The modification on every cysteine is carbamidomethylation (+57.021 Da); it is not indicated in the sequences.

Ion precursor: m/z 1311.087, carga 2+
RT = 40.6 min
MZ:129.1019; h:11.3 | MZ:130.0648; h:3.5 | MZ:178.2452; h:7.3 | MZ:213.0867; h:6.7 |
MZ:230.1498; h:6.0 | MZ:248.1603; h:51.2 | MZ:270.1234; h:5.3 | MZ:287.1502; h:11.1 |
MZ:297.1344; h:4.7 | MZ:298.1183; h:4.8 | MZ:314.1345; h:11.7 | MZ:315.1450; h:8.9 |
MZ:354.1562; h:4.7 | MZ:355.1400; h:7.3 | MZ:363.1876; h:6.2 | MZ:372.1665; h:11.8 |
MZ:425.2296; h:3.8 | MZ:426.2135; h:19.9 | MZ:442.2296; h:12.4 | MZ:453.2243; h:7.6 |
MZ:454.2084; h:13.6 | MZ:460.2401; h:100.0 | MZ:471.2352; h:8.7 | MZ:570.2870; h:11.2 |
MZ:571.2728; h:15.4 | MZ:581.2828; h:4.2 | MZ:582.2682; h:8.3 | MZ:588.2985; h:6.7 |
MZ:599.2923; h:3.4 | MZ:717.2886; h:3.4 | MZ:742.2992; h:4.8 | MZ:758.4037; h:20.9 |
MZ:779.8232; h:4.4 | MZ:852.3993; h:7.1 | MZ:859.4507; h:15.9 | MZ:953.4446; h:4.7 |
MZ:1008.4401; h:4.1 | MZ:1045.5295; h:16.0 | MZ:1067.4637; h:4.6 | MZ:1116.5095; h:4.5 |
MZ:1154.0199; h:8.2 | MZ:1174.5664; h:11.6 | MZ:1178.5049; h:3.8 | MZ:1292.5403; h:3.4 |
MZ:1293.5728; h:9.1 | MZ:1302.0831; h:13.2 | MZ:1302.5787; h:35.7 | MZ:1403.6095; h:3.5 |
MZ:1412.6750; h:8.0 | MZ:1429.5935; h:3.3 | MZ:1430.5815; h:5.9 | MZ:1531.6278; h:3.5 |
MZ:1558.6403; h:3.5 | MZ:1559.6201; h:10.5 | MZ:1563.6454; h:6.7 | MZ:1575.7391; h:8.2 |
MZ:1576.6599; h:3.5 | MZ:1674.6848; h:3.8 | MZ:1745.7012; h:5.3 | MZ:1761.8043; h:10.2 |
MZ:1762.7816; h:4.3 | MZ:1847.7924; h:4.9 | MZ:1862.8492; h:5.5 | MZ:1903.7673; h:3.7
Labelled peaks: y2 +TK = 248.16, y3 +D = 363.19, y4 +P = 460.24, y5 +Q = 588.30, y7 +GL = 758.40, y8 +T = 859.45, y9 +W = 1045.53, y10 +E = 1174.57, y12 +TH = 1412.68, y13 +Y = 1575.74, y15 +GE = 1761.80, y16 +T = 1862.85, y20++ = 1154.02, b2 +QW = 315.15, b3 +G = 372.17, b4 +V = 471.24, b5 +Q = 599.29, b13 = 1576.66, y1-H2O = 129.10, y2-H2O = 230.15, y4-H2O = 442.23, y5-H2O = 570.29, y5-NH3 = 571.27, y18-NH3++ = 1067.46, y19-H2O++ = 1116.51, b2-H2O = 297.13, b2-NH3 = 298.12, b3-H2O = 354.16, b3-NH3 = 355.14, b4-H2O = 453.22, b4-NH3 = 454.21, b5-H2O = 581.28, b5-NH3 = 582.27, b6-NH3 = 742.30, b11-H2O = 1292.54, b12-H2O = 1429.59, b12-NH3 = 1430.58, b13-H2O = 1558.64, b13-NH3 = 1559.62, b13-H2O++ = 779.82, b14-NH3 = 1745.70, b16-NH3 = 1903.77, b17-H2O++ = 1008.44, b20-H2O++ = 1178.50, a2 = 287.15, prec-H2O++ = 1302.08, prec-NH3++ = 1302.58, int. PD = 213.09, int. PDT = 314.13
Candidate sequences:
#1 QWGVQCTGEYTHEWTGLQPDTK (99%)
PTMs: only the fixed ones; Chemical formula: C115H165N31O38S; Calculated monoisotopic mass: 2620.1653 Da; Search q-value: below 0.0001; Neutral mass: 2620.159 Da

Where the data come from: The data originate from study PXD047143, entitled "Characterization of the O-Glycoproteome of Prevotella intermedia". Organism of origin: Prevotella intermedia ATCC 25611 = DSM 20706. The sample: strain: ATCC 25611. Proteolysis: trypsin. Spectrometer: Orbitrap Fusion Lumos.